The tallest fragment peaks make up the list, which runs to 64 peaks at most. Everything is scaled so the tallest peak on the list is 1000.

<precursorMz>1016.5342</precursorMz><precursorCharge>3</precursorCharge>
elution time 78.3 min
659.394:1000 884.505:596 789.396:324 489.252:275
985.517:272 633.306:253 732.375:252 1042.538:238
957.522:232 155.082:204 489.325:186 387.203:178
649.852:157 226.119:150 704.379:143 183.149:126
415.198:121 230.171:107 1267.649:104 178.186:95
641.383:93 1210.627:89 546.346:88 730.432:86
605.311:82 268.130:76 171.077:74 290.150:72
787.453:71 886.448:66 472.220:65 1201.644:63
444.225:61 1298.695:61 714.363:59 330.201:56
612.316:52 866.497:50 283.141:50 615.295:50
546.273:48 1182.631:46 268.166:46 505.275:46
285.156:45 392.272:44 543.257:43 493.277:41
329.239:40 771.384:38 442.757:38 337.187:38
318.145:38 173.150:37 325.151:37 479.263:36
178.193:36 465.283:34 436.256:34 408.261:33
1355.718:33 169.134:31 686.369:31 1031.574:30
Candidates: {"[TMT6plex]-GSDGSVGPVGPAGPIGSAGPP[Oxidation]GFPGAP[Oxidation]GP[Oxidation]K[TMT6plex]": 0.75, "other": 0.25}
Measured neutral mass: 3046.581 Da
Assignments:
489.325  y2
546.346  y3
659.394  y4
330.201  y4(2+)
730.432  y5
787.453  y6
884.505  y7
442.757  y7(2+)
1031.574  y8
1201.644  y10
1298.695  y11
649.852  y11(2+)
1355.718  y12
489.252  b3
546.273  b4
633.306  b5
732.375  b6
789.396  b7
886.448  b8
985.517  b9
1042.538  b10
1210.627  b12
1267.649  b13
641.383  y4-H2O
615.295  b5-H2O
714.363  b6-H2O
771.384  b7-H2O
605.311  a5
704.379  a6
957.522  a9
1182.631  a12
155.082  int GP
171.077  int P[Oxidation]G
226.119  int GPA
268.130  int GPP[Oxidation]
268.166  int GPI
283.141  int GPAG
318.145  int P[Oxidation]GF
325.151  int GPP[Oxidation]G
415.198  int PP[Oxidation]GF
436.256  int PAGPI
472.220  int P[Oxidation]GFPG
479.263  int PVGPAG
493.277  int PAGPIG
543.257  int P[Oxidation]GFPGA
230.171  cleaved tag

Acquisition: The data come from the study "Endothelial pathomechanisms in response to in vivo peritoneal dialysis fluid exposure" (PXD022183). The sample was taken from Homo sapiens. Proteolysis: trypsin. Fragment spectra were generated by HCD and measured on Q Exactive.